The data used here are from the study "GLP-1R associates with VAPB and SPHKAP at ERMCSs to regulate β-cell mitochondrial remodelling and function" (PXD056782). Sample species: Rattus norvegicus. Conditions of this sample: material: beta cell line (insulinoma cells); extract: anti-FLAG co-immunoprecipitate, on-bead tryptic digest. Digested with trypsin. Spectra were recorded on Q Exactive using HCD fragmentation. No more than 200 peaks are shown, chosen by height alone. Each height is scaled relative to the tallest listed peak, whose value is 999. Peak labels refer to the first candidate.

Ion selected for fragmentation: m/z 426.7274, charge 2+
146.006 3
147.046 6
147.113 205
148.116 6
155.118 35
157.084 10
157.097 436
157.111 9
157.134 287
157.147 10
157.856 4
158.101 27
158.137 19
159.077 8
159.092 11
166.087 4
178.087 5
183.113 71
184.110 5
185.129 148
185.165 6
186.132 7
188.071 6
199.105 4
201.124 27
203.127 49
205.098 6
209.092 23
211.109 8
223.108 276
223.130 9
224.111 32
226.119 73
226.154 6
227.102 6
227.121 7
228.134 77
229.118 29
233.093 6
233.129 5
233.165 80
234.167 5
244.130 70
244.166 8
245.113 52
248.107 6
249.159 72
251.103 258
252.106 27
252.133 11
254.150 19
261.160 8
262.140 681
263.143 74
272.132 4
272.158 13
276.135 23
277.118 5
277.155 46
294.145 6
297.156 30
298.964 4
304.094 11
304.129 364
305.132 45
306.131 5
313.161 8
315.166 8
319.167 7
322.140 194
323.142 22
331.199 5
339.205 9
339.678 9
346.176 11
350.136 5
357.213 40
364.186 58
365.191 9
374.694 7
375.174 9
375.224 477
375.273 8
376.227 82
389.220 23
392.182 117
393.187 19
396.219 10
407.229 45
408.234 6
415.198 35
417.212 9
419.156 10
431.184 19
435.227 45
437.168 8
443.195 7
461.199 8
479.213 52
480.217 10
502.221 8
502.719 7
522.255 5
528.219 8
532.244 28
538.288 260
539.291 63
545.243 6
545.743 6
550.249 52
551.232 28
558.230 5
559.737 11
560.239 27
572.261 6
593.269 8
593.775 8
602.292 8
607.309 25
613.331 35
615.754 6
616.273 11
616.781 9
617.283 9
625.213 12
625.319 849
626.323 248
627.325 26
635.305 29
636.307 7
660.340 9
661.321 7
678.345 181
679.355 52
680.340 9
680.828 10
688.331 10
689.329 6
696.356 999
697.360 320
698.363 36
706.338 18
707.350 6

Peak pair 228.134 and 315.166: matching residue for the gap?
The separation is 87.032, consistent with serine (S) at residue mass 87.032.

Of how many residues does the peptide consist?
7 residues.

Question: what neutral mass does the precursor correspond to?
Mass (neutral) 851.440 Da, computed as (m/z − 1.00728) × 2.

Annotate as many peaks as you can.
y1 +K 147.113
y2 +D 262.140
y3 +L 375.224
y4 +Y 538.288
y5 +S 625.319
y5^2 313.161
y6 +A 696.356
b1 +(carb)-L 157.097
b2 +A 228.134
b3 +S 315.166
b6 +YLD 706.338
y2-18 244.130
y2-17 245.113
y3-18 357.213
y5-18 607.309
y6-18 678.345
y6-18^2 339.678
b3-18 297.156
b6-18 688.331
internal AS 159.077
internal LD-28 201.124
internal SY-28 223.108
internal LD 229.118
internal SY-18 233.093
internal YL-28 249.159
internal SY 251.103
internal YL 277.155
internal ASY-18 304.129
internal ASY 322.140
internal SYL-18 346.176
internal SYL 364.186
internal YLD 392.182
internal ASYL 435.227
internal SYLD 479.213
y1 isotope 148.116
internal SY-28 isotope 224.111
internal SY isotope 252.106
y2 isotope 263.143
internal ASY-18 isotope 305.132
internal ASY isotope 323.142
internal SYL isotope 365.191
y3 isotope 376.227
internal YLD isotope 393.187
internal SYLD isotope 480.217
y4 isotope 539.291
y5 isotope 626.323
y5 2nd isotope 627.325
b6-18 isotope 689.329
y6 isotope 697.360
y6 2nd isotope 698.363

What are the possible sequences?
(carb)-LASYLDK
Conf.: 90%
Other contenders: none